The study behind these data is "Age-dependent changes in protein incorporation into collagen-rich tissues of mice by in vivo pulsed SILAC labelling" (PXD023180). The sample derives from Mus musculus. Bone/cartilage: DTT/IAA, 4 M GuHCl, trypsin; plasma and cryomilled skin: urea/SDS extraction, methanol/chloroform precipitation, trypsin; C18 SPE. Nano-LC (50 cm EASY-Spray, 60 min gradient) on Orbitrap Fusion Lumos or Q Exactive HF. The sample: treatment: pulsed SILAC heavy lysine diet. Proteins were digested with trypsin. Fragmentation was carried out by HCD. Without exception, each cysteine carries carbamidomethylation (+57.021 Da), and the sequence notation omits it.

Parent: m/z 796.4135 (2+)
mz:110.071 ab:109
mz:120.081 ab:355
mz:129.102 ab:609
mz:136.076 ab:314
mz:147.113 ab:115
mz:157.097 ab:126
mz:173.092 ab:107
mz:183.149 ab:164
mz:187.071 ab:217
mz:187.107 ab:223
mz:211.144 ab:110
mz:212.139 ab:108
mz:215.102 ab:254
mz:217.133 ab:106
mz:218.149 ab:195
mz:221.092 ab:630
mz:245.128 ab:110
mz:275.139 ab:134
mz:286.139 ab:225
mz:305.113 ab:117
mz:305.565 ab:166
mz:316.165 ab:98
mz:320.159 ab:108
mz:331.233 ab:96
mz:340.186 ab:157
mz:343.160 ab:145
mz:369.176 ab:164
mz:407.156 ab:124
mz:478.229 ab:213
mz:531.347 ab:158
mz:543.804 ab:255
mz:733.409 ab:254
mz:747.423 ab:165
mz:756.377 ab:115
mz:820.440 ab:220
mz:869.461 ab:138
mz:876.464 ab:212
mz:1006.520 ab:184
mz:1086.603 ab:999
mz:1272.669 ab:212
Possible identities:
- YGVGEPLESESLIAK, probability 99%
Modifications: none
Formula: C71H114N16O25
Monoisotopic mass: 1590.8141 Da
Mass error: -1.0 ppm
Explained intensity: 61%
Bonds covered: 9 of 14
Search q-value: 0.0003
Protein match: Titin (Ttn, A2ASS6)
Position in protein: 24506-24520
Species: Mus musculus
What each peak is:
mz:110.071 ab:109 <unassigned>
mz:120.081 ab:355 <unassigned>
mz:129.102 ab:609 <y1-H2O>
mz:136.076 ab:314 <imm(Y)>
mz:147.113 ab:115 <y1>
mz:157.097 ab:126 <internal-GV>
mz:173.092 ab:107 <unassigned>
mz:183.149 ab:164 <internal-PL-CO>
mz:187.071 ab:217 <internal-GE>
mz:187.107 ab:223 <unassigned>
mz:211.144 ab:110 <internal-PL>
mz:212.139 ab:108 <unassigned>
mz:215.102 ab:254 <unassigned>
mz:217.133 ab:106 <unassigned>
mz:218.149 ab:195 <y2>
mz:221.092 ab:630 <b2>
mz:245.128 ab:110 <unassigned>
mz:275.139 ab:134 <unassigned>
mz:286.139 ab:225 <internal-VGE>
mz:305.113 ab:117 <unassigned>
mz:305.565 ab:166 <unassigned>
mz:316.165 ab:98 <unassigned>
mz:320.159 ab:108 <b3>
mz:331.233 ab:96 <y3>
mz:340.186 ab:157 <internal-EPL>
mz:343.160 ab:145 <internal-GVGE>
mz:369.176 ab:164 <unassigned>
mz:407.156 ab:124 <unassigned>
mz:478.229 ab:213 <unassigned>
mz:531.347 ab:158 <y5>
mz:543.804 ab:255 <y10++>
mz:733.409 ab:254 <unassigned>
mz:747.423 ab:165 <y7>
mz:756.377 ab:115 <unassigned>
mz:820.440 ab:220 <unassigned>
mz:869.461 ab:138 <unassigned>
mz:876.464 ab:212 <y8>
mz:1006.520 ab:184 <unassigned>
mz:1086.603 ab:999 <y10>
mz:1272.669 ab:212 <y12>